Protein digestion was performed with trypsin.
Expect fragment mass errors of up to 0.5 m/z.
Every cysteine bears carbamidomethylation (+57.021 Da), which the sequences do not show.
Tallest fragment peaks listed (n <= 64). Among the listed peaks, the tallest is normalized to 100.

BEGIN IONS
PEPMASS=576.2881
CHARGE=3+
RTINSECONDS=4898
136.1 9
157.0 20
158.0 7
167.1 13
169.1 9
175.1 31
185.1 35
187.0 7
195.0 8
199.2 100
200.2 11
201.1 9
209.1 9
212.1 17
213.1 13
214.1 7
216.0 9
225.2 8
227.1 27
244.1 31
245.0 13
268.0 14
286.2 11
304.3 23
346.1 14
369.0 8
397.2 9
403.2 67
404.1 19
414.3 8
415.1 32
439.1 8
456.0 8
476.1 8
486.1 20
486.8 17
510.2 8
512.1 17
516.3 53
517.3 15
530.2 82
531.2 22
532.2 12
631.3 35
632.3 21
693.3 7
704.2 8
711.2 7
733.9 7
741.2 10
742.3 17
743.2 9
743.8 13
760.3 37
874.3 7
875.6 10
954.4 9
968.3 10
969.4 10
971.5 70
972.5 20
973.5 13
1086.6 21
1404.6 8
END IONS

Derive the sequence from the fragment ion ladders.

The neutral mass of the precursor (m/z 576.2881, 3+) is 1725.842 Da.

We read the y series from the C-terminus, starting from water plus a proton (19.018):
y1 175.1: +156.1 = R
y2 304.3: +129.2 = E
y3 403.2: +98.9 = V
y4 516.3: +113.1 = L/I
y5 631.3: +115.0 = D
y6 760.3: +129.0 = E
y7 874.3: +114.0 = N
y8 971.5: +97.2 = P
y9 1086.6: +115.1 = D
From the end of the y ladder to the whole peptide (MH+): 640.2 = an unread stretch

These steps get as far as [gap 640.2]DPNEDLVER, leaving the gaps open. Any L could be I.

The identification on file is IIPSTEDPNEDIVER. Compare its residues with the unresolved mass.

The gap of 640.2 is IIPSTE, calculated 640.343.
The whole peptide comes to 1725.842 Da, against 1725.842 measured.

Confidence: 0.99
Annotated peaks:
* 157.0 = y1-H2O
* 175.1 = y1
* 199.2 = a2
* 209.1 = b2-H2O
* 227.1 = b2
* 286.2 = y2-H2O
* 304.3 = y2
* 403.2 = y3
* 404.1 = y3 M+1
* 486.1 = y8^2
* 516.3 = y4
* 517.3 = y4 M+1
* 631.3 = y5
* 693.3 = y12-H2O^2
* 760.3 = y6
* 874.3 = y7
* 954.4 = y8-NH3
* 971.5 = y8
* 972.5 = y8 M+1
* 1086.6 = y9